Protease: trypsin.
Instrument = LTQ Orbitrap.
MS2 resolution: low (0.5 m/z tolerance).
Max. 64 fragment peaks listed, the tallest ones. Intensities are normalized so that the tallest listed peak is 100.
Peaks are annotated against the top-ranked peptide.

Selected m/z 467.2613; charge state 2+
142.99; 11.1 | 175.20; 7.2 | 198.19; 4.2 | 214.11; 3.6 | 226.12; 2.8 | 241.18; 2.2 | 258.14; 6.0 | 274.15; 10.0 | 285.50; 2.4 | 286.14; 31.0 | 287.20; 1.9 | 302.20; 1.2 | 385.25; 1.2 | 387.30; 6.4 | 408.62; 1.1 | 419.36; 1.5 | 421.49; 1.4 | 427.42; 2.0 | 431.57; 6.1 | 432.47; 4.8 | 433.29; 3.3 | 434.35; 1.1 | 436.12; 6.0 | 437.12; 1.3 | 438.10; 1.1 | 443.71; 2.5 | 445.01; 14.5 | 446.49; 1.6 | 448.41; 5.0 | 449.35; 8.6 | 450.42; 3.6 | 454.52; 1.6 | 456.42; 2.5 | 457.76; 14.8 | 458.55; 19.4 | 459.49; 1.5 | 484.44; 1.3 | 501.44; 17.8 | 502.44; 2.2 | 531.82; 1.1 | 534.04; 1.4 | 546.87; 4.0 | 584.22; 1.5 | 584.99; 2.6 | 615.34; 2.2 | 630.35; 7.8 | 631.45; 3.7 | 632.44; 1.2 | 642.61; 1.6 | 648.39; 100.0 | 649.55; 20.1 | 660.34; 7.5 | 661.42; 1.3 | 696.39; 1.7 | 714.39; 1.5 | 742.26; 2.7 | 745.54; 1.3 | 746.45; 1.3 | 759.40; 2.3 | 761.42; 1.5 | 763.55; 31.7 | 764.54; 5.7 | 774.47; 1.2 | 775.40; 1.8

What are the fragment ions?
175.20 y1, 274.15 y2, 387.30 y3, 501.44 y4, 648.39 y5, 763.55 y6, 286.14 b2, 660.34 b5, 759.40 b6, 630.35 y5-H2O, 142.99 a1, 258.14 a2, 458.55 precursor-H2O^2+, 502.44 y4 iso1, 649.55 y5 iso1, 661.42 b5 iso1, 764.54 y6 iso1

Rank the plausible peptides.
[+57.0215]-LDFNLVR [0.85]

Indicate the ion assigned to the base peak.
m/z 648.39: y5, the last 5 residues (FNLVR), charge 1+.